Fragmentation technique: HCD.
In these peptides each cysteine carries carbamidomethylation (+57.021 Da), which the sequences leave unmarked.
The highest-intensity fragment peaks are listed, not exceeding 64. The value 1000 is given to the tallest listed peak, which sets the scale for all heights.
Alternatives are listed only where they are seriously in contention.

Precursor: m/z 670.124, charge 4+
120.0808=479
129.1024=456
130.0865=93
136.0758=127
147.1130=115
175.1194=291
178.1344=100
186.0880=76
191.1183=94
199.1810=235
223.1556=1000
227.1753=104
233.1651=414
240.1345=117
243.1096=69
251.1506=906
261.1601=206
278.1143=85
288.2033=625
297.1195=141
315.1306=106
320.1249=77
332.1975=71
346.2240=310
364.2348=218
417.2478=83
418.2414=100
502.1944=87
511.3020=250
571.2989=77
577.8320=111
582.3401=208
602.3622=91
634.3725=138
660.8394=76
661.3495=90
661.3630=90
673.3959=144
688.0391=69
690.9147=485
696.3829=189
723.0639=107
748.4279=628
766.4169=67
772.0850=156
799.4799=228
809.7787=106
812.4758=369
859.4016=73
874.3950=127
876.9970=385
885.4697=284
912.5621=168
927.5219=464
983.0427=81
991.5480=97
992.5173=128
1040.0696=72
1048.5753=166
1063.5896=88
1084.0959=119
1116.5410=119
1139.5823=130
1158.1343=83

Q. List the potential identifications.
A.
  HLLFANQTEKDILLRPELEELR [99%]

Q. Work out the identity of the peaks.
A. {"Imm-F": 120.08, "y1+": 175.12, "internal-AN": 186.09, "internal-LL-CO": 199.18, "a2+": 223.16, "internal-LL": 227.18, "internal-LF-CO": 233.17, "internal-NQ": 243.11, "b2+": 251.15, "internal-LF": 261.16, "y2+": 288.20, "internal-LFA": 332.20, "b3-H2O+": 346.22, "b3+": 364.23, "y3+": 417.25, "b4+": 511.30, "y9++": 577.83, "b5+": 582.34, "y10++": 634.37, "y16+++": 661.36, "y11++": 690.91, "b6+": 696.38, "y18+++": 723.06, "y12++": 748.43, "y19+++": 772.09, "y20+++": 809.78, "y13++": 812.48, "y14++": 877.00, "y7+": 885.47, "y15++": 927.52, "y16-NH3++": 983.04, "y16++": 991.55, "y17++": 1048.58, "y18++": 1084.10}

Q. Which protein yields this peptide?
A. NADH-cytochrome b5 reductase 3 (CYB5R3, P00387), residues 205 to 226.

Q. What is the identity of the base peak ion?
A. m/z 223.1556 is a2+: the first 2 residues (HL), charge 1+, minus CO.

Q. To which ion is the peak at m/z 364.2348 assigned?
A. The m/z 364.2348 peak is b3+, meaning the first 3 residues (HLL), charge 1+.